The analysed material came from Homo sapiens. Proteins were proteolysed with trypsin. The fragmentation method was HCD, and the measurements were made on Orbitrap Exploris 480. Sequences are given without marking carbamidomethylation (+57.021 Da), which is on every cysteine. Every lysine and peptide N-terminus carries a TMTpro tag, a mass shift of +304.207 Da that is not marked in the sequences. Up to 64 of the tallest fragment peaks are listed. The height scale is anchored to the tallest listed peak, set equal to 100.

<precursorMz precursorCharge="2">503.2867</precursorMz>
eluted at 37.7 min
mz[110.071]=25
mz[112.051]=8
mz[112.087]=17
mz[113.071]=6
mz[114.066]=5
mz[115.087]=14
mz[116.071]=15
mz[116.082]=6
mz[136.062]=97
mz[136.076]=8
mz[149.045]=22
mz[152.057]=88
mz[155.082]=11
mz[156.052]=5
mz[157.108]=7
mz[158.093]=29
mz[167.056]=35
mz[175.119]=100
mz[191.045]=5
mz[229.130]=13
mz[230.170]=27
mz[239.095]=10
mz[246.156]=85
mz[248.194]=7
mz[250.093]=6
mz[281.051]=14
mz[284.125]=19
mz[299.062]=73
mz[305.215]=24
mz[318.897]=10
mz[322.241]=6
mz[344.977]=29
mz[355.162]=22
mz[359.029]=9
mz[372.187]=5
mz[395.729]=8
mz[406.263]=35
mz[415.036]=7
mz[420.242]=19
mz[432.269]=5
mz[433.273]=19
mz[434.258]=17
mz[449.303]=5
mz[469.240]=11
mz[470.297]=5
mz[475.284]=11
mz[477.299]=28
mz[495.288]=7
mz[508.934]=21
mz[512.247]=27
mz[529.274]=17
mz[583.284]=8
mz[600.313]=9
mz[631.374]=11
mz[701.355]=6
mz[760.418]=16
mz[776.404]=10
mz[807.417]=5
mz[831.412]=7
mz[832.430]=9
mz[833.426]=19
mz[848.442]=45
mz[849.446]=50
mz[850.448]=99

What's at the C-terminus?
Arginine [R].

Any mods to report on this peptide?
No, nothing to report.

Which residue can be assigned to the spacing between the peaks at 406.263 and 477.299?
A residue mass of 71.037, that of alanine (A), matches the observed gap of 71.036.

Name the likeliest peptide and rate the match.
TAPGEAR, 0.95

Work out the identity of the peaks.
175.119 y1+, 246.156 y2+, 529.274 y5+, 600.313 y6+, 406.263 b1+, 477.299 b2+, 631.374 b4+, 760.418 b5+, 157.108 y1-H2O+, 158.093 y1-NH3+, 229.130 y2-NH3+, 512.247 y5-NH3+, 583.284 y6-NH3+, 449.303 a2+, 284.125 int(PGE), 355.162 int(APGE), 112.087 imm. R-NH3, 305.215 tag ion

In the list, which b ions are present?
b1, b2, b4 and b5.

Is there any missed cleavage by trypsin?
No site was missed.